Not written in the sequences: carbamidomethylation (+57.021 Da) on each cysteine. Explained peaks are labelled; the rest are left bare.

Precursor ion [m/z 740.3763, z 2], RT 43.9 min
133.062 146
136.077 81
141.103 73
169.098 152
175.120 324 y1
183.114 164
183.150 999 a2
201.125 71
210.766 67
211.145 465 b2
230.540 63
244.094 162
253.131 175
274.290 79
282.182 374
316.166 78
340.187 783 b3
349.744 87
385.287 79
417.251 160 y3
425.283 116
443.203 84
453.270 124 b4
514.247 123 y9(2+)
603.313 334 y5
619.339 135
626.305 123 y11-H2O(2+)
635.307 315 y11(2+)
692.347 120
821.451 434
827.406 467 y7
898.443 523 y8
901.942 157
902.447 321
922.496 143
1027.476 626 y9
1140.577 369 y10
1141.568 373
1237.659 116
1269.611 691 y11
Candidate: PIEIEASHADIER (firm)
Mods: none | Theoretical neutral mass: 1478.7365 Da | Precursor error: +1.0 ppm | Explained intensity: 63% | Bonds covered: 8 of 12 | Source protein: Ras association domain-containing protein 8 (RASSF8, Q8NHQ8) | Position in protein: 367-379 | Organism: Homo sapiens | Observed mass: 1478.738 Da

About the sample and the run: Derived from Homo sapiens. For these spectra the fragmentation method was HCD.